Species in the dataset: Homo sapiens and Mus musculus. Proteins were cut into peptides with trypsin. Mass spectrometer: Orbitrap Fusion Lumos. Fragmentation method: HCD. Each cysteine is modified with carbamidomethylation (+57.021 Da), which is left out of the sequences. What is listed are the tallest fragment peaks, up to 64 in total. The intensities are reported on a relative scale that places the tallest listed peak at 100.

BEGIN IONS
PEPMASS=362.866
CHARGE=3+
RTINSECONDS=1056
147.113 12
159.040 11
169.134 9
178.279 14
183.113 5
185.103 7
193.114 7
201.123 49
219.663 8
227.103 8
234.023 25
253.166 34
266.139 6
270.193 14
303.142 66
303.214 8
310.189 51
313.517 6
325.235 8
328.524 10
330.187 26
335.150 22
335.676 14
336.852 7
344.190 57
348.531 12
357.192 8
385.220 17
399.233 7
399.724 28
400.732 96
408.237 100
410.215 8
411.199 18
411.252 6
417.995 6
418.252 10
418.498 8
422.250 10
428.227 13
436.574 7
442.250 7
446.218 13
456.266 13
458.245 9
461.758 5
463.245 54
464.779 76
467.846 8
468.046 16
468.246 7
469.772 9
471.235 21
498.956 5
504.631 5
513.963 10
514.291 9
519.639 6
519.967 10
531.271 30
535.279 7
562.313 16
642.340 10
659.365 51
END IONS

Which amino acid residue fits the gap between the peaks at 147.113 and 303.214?
Measured gap 156.101 versus residue mass 156.101: a match to arginine (R).

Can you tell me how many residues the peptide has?
The peptide has 8 residues.

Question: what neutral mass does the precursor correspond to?
1085.576 Da [(m/z − 1.00728) × 3].

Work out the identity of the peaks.
147.113 -> y1, 303.214 -> y2, 463.245 -> y3, 562.313 -> y4, 659.365 -> y5, 330.187 -> y5 2+, 408.237 -> y6 2+, 464.779 -> y7 2+, 310.189 -> y7 3+, 159.040 -> b1, 428.227 -> b3, 446.218 -> y3-NH3, 642.340 -> y5-NH3, 399.724 -> y6-NH3 2+, 456.266 -> y7-NH3 2+, 410.215 -> b3-H2O, 411.199 -> b3-NH3, 357.192 -> precursor-NH3 3+

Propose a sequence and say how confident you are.
(+43.01)-DIRPVCRK, probability 90%